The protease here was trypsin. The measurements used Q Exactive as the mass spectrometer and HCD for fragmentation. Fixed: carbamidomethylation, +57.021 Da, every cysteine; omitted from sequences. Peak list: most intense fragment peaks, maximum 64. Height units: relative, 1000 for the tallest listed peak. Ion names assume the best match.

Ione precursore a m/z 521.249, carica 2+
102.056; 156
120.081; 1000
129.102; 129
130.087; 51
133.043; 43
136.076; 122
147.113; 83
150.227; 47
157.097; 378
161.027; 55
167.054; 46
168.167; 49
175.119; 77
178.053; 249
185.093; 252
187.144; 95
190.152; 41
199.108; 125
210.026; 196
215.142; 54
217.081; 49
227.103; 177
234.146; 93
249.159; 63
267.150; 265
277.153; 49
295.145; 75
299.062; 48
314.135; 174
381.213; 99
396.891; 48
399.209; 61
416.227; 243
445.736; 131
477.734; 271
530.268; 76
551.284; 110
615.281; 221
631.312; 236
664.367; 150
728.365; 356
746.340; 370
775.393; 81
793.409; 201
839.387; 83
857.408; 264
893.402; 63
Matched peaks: imm(E) (102.06); imm(F) (120.08); y_1-H2O+ (129.10); y_1-NH3+ (130.09); y_1+ (147.11); a_2+ (157.10); b_2+ (185.09); internal PE-CO (199.11); internal PE (227.10); y_2+ (234.15); b_3+ (314.14); y_3+ (381.21); y_8-CH4SO++ (445.74); y_8++ (477.73); y_5-CH4SO+ (551.28); y_5+ (615.28); y_6-CH4SO+ (664.37); y_6+ (728.37); y_7-CH4SO+ (793.41); y_7+ (857.41)
Best match: SPELSM[Oxidation]FSK (99%)
Modified residues: oxidation on M6
Molecular formula: C45H72N10O16S
Matched intensity: 61%
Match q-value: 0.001
Order not fixed by the main ion series: S5-M6